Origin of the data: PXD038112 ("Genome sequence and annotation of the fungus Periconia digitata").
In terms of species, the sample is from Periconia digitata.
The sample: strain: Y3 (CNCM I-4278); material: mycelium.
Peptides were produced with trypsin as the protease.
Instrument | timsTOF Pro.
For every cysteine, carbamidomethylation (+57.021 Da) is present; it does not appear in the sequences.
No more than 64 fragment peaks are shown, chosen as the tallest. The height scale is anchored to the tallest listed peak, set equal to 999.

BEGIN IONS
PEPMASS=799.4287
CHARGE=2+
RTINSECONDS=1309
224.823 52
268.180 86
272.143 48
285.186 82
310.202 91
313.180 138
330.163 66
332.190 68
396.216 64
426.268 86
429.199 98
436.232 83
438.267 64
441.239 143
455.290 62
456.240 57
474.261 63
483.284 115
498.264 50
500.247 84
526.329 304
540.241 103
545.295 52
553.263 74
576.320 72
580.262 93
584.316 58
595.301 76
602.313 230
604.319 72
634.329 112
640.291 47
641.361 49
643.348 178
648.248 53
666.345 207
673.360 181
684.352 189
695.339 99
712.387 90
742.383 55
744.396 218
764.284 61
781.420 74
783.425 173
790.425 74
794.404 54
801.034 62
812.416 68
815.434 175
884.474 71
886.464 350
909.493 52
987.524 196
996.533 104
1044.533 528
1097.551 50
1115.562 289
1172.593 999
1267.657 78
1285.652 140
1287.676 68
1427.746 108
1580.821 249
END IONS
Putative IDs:
1. GIAAIGAGTAAAAGGGVNAK (confidence 0.99)
Mods: none
Formula: C67H116N22O23
Monoisotopic mass: 1596.8584 Da
Error: -9.7 ppm
Intensity explained: 58%
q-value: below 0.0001
Species: Periconia digitata
Peak labels: 313.18 = b4; 332.19 = y3; 426.27 = b5; 455.29 = a6; 483.28 = b6; 545.30 = y6; 602.31 = y7; 634.33 = y16-H2O^2; 643.35 = y16^2; 673.36 = y8; 712.39 = b9; 744.40 = y9; 783.43 = b10; 790.43 = precursor-H2O^2; 815.43 = y10; 886.46 = y11; 987.52 = y12; 996.53 = b13; 1044.53 = y13; 1097.55 = y14-H2O; 1115.56 = y14; 1172.59 = y15; 1267.66 = y16-H2O; 1285.65 = y16; 1427.75 = y18